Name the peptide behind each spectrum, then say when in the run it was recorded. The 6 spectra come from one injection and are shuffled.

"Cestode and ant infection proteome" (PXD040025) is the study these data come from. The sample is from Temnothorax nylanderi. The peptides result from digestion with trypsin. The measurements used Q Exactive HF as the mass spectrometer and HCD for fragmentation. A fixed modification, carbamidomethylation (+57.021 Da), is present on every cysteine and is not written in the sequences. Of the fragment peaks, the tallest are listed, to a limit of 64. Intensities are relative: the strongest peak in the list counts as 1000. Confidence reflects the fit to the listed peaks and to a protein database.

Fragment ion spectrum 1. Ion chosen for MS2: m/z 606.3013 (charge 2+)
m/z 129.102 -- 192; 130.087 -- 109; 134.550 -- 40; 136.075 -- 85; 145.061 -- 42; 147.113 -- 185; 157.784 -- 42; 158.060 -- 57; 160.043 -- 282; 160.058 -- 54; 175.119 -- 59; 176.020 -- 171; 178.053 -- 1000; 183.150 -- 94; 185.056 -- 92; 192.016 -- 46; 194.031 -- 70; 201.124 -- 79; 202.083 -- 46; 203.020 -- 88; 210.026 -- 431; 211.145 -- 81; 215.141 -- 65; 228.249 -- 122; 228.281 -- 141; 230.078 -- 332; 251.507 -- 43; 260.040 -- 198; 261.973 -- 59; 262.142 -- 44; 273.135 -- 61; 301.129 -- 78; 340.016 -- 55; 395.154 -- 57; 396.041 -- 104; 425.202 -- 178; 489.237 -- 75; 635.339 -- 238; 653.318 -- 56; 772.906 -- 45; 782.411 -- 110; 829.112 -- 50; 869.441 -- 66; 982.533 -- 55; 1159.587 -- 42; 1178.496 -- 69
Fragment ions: y1 +K 147.11, y2 +D 262.14, y3 +Y 425.20, y5 +PI 635.34, y6 +F 782.41, y7 +S 869.44, y8 +L 982.53, b2 +DN 230.08, y1-H2O 129.10, y1-NH3 130.09, a2 202.08, int. PIYD 489.24, imm Y 136.08
Candidate sequences:
- DNLSFPIYDK [confident]
RT (min): 83.0

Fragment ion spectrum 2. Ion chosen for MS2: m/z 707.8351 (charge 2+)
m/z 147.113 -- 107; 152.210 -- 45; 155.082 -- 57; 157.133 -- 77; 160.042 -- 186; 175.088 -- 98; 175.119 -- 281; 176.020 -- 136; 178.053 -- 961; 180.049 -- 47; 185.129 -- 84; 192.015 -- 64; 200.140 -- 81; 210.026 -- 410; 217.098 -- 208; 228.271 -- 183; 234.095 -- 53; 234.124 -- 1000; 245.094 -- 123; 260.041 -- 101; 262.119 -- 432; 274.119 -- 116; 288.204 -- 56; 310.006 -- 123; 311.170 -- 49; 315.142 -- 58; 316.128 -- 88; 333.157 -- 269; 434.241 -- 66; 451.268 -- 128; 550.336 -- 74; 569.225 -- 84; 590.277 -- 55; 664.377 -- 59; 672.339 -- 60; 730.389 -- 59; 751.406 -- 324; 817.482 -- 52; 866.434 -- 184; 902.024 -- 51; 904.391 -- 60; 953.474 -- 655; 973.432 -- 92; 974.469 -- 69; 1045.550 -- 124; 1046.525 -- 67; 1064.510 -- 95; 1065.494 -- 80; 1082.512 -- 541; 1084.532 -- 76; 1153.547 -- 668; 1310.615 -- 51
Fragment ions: y1 +R 175.12, y2 +L 288.20, y3 +Y 451.27, y4 +V 550.34, y5 +N 664.38, y6 +S 751.41, y7 +D 866.43, y8 +S 953.47, y9 +E 1082.51, y10 +A 1153.55, b2 +NF 262.12, b3 +A 333.16, y3-NH3 434.24, y9-H2O 1064.51, y9-NH3 1065.49, b2-NH3 245.09, b3-H2O 315.14, b3-NH3 316.13, a2 234.12
Candidate sequences:
- NFAESDSNVYLR [confident]
RT (min): 60.6

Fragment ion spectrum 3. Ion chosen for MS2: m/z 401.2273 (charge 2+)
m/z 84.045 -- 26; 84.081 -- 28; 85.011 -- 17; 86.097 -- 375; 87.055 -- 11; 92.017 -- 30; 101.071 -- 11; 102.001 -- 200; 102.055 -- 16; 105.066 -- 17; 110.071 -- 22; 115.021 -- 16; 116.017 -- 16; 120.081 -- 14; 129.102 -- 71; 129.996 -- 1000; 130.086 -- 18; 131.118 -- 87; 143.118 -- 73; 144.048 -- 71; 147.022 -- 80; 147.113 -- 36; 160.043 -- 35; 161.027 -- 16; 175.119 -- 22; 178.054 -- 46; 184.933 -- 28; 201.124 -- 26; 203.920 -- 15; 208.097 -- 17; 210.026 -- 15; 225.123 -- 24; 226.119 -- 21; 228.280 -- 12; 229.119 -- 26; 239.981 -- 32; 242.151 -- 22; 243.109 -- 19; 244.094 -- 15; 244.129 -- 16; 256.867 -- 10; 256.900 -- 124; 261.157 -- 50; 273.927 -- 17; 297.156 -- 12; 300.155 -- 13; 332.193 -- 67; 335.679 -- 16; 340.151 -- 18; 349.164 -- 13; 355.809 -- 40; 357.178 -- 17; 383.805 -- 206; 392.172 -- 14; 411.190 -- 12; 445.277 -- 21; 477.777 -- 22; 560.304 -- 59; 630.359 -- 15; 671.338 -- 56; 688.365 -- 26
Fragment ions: y1 +K 147.11, y2 +N 261.16, y3 +A 332.19, y4 +I 445.28, y5 +D 560.30, y6 +Q 688.37, b2 +LQ 242.15, b3 +D 357.18, y1-H2O 129.10, y1-NH3 130.09, y2-NH3 244.13, y6-NH3 671.34, y6-H2O(2+) 335.68, b2-NH3 225.12, b3-NH3 340.15, int. DIA 300.16, imm Q-NH3 84.05, imm K-NH3 84.08, imm L/I 86.10, imm N 87.06, imm Q 101.07
Candidate sequences:
- LQDIANK [confident]
RT (min): 23.9

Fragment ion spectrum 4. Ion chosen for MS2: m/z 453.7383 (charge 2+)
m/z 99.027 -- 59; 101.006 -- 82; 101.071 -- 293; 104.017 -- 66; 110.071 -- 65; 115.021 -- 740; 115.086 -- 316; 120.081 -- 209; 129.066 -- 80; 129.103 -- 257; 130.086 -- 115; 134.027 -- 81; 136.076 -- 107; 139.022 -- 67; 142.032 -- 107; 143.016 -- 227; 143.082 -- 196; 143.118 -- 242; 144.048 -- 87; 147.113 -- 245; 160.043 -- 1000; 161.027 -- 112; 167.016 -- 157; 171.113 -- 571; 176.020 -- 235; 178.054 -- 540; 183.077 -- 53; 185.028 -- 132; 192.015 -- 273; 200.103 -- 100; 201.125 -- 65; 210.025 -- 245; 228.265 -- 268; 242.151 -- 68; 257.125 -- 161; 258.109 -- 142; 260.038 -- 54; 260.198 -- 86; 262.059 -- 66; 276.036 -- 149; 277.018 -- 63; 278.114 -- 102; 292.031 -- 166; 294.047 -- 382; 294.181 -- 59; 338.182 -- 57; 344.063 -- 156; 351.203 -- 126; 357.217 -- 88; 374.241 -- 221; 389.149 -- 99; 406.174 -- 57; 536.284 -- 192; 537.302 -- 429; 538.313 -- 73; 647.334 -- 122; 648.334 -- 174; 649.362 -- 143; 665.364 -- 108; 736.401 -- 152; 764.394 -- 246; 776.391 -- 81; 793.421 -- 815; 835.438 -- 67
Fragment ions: y1 +K 147.11, y2 +F 294.18, y3 +G 351.20, y5 +GQ 536.28, y6 +L 649.36, y7 +D 764.39, y8 +A 835.44, b2 +AA 143.08, b3 +D 258.11, y1-H2O 129.10, y1-NH3 130.09, a2 115.09, imm Q 101.07, imm F 120.08
Candidate sequences:
- AADLGQGFK [confident]
Likely also present: LGAQYNLK, charge 2, m/z 453.76; its peaks: b2 171.11, b3 242.15, y2 260.20, y3 374.24, y4 537.30, y5 665.36, y6 736.40, y7 793.42
RT (min): 41.1

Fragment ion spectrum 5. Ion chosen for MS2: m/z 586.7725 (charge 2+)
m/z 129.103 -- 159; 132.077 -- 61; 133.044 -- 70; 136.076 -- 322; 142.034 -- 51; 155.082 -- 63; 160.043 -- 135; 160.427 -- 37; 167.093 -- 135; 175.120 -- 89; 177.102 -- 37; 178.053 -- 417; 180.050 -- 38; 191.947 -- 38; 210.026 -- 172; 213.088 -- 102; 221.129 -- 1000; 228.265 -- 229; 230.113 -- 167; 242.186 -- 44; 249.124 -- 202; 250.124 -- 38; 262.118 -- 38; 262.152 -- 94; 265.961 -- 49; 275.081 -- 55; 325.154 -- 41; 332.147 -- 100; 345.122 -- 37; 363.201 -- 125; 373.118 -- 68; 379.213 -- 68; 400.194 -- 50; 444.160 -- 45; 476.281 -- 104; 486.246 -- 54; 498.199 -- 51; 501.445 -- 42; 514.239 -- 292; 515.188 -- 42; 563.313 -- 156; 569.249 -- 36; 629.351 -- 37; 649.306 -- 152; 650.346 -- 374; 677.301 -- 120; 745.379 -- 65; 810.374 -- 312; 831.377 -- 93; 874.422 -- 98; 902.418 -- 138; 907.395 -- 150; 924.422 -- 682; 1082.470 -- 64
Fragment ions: y1 +R 175.12, y2 +S 262.15, y3 +T 363.20, y4 +I 476.28, y5 +S 563.31, y6 +S 650.35, y7 +C 810.37, y8 +N 924.42, b2 +TF 249.12, y8-NH3 907.40, a2 221.13, int. FN 262.12, int. NC 275.08, imm C(cam) 133.04
Candidate sequences:
- TFNCSSITSR [confident]
RT (min): 40.8

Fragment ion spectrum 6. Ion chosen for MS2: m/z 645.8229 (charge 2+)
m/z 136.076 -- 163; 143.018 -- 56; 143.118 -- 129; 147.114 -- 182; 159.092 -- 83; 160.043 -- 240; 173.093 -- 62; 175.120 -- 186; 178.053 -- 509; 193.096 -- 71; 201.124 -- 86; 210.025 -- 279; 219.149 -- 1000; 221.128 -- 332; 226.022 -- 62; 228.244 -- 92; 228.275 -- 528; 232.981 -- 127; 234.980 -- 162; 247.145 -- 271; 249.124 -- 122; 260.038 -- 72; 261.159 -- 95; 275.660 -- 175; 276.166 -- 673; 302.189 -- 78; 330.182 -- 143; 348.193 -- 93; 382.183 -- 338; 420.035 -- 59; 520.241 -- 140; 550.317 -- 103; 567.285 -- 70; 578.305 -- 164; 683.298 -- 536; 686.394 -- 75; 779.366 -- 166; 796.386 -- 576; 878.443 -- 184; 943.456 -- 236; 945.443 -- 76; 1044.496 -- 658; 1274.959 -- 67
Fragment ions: y1 +R 175.12, y2 +T 276.17, y4 +ED 520.24, y5 +Y 683.30, y6 +L 796.39, y7 +F 943.46, y8 +T 1044.50, b2 +FV 247.15, b3 +T 348.19, y6-NH3 779.37, b3-H2O 330.18, a2 219.15, int. VT 201.12, int. TF-CO 221.13, int. TF 249.12, int. FL 261.16, imm Y 136.08
Candidate sequences:
- FVTFLYEDTR [confident]
RT (min): 87.4